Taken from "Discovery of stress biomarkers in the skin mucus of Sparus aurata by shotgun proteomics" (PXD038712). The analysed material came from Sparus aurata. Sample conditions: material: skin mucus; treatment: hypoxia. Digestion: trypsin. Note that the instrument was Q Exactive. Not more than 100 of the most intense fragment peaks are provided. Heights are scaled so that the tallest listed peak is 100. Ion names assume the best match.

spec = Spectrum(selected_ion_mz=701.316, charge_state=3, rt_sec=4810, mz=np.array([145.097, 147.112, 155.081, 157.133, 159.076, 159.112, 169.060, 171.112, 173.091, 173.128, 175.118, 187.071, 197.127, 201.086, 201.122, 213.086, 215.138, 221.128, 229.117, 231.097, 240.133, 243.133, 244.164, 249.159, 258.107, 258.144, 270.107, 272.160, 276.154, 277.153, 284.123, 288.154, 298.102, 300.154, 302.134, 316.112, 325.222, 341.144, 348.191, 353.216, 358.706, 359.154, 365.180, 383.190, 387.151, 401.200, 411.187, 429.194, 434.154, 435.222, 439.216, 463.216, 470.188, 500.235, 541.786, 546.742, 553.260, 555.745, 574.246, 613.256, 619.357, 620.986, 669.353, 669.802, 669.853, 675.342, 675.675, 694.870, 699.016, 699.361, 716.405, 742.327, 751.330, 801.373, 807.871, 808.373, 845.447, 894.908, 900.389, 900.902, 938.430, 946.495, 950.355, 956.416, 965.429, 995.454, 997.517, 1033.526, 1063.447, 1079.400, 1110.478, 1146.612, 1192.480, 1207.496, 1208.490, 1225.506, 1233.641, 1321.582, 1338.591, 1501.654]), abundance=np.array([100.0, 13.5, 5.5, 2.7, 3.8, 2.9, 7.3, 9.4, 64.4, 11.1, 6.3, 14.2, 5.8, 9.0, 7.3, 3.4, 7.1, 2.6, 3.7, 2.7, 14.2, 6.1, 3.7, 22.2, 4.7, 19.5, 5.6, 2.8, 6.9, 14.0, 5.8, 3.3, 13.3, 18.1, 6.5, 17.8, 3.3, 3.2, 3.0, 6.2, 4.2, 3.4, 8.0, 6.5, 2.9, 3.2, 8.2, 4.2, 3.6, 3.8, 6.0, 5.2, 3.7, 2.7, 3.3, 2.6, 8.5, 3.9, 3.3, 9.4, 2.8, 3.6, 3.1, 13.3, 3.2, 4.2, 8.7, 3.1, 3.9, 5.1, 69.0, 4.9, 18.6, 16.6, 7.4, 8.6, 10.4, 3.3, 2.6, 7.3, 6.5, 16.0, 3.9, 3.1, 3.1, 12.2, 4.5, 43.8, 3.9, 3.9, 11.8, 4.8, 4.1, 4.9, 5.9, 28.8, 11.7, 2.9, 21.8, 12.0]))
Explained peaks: 147.112 = y1+, 276.154 = y2+, 439.216 = y3+, 553.260 = y4+, 801.373 = y6+, 938.430 = y7+, 995.454 = y8+, 1110.478 = y9+, 555.745 = y9++, 1225.506 = y10+, 613.256 = y10++, 1338.591 = y11+, 669.802 = y11++, 1501.654 = y12+, 751.330 = y12++, 807.871 = y13++, 900.902 = y15++, 965.429 = y16++, 173.091 = b2+, 302.134 = b3+, 359.154 = b4+, 258.144 = y2-H2O+, 546.742 = y9-H2O++, 1207.496 = y10-H2O+, 1208.490 = y10-NH3+, 742.327 = y12-H2O++, 956.416 = y16-H2O++, 155.081 = b2-H2O+, 284.123 = b3-H2O+, 341.144 = b4-H2O+, 470.188 = b5-H2O+, 145.097 = a2+, 159.076 = int(EG-CO), 169.060 = int(EG-H2O), 187.071 = int(EG), 201.086 = int(AE), 201.122 = int(ID-CO), 215.138 = int(EL-CO), 229.117 = int(ID), 243.133 = int(EL), 249.159 = int(LY-CO), 258.107 = int(AEG), 277.153 = int(LY), 298.102 = int(EGE-H2O), 300.154 = int(GEL), 316.112 = int(EGE), 387.151 = int(AEGE), 429.194 = int(EGEL), 463.216 = int(GELY), 808.373 = y13++ iso1
Proposed peptides:
1. TAEGELYIDDGHTFNYEK, 0.99
Mods: none
Calculated monoisotopic mass: 2100.9276 Da
Backbone bonds with an ion: 15 of 17
Measured neutral mass: 2100.926 Da
Residues the ladder does not order: T1-A2, T13-F14